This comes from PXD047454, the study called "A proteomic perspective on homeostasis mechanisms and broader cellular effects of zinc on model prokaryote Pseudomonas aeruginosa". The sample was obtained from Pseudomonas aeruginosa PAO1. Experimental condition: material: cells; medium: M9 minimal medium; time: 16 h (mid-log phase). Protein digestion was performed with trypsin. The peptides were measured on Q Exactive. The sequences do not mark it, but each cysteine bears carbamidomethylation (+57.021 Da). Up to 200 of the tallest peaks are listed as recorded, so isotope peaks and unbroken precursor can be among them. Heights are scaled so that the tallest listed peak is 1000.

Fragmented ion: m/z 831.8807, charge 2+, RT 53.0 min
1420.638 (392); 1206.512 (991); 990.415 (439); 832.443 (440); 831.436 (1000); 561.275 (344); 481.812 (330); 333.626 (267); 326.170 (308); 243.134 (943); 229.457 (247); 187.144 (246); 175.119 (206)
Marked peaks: 561.275 y5, 990.415 y9, 1206.512 y11 +SE, 1420.638 y13 +TL, 243.134 b2 +IE, 326.170 b3-H2O
Proposed peptide: IETLSENEGEHGGYK
P(correct): 90%
Formula: C70H107N19O28
Precursor error: -3.9 ppm
Bond coverage: 4 of 14
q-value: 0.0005
From protein: Peptide chain release factor 1 (prfA, P42806)
Species: Pseudomonas aeruginosa
Neutral mass: 1661.747 Da